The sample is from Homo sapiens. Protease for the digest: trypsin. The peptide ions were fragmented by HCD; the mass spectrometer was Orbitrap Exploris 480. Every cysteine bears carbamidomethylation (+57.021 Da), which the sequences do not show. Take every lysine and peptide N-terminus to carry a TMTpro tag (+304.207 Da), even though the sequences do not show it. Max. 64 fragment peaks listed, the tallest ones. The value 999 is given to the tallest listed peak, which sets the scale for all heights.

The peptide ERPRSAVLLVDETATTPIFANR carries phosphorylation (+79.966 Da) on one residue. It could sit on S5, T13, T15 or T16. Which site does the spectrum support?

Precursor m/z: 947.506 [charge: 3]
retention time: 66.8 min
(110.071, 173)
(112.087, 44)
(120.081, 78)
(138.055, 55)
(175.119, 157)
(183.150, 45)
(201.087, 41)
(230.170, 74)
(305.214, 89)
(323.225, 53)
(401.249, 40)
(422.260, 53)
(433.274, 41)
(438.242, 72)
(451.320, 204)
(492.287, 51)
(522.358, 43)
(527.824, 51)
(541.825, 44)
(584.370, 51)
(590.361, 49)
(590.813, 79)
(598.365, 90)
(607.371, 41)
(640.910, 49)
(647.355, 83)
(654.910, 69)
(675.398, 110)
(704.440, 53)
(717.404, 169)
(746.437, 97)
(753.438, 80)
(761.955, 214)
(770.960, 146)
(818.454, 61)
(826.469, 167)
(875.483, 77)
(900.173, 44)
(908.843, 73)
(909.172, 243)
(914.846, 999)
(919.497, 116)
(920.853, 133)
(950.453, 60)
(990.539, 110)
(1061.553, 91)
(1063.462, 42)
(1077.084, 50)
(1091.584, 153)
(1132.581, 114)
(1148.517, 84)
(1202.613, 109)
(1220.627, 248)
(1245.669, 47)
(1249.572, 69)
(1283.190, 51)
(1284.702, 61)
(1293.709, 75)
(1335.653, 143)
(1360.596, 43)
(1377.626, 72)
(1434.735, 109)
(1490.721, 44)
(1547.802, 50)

On the basis of y10 at 1091.584, y11 at 1220.627 and y12 at 1335.653, the site that fits is S5, not T13. Evidence: y10 at 1091.584, y11 at 1220.627 and y12 at 1335.653. Fits S5. Does not fit T15. The fragment evidence, y10 at 1091.584, y11 at 1220.627 and y12 at 1335.653, agrees with S5 but not with T16. S5 is the modified position, so the peptide reads ERPRS[Phospho]AVLLVDETATTPIFANR.

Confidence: 99%
Annotated peaks:
imm R-NH3: 112.087
imm F: 120.081
y1: 175.119
intact tag: 305.214
b4²⁺: 422.260
b6-H3PO4²⁺: 492.287
b7-H3PO4²⁺: 541.825
b2: 590.361
b7²⁺: 590.813
b8-H3PO4²⁺: 598.365
b8²⁺: 647.355
b9-H3PO4²⁺: 654.910
b10-H3PO4²⁺: 704.440
y6: 717.404
b10²⁺: 753.438
b11-H3PO4²⁺: 761.955
y7: 818.454
precursor-H3PO4³⁺: 914.846
y8: 919.497
y9: 990.539
y20-H3PO4²⁺: 1077.084
y10: 1091.584
y11-H2O: 1202.613
y11: 1220.627
b21-H3PO4²⁺: 1284.702
b8: 1293.709
y12: 1335.653
y13: 1434.735
y14: 1547.802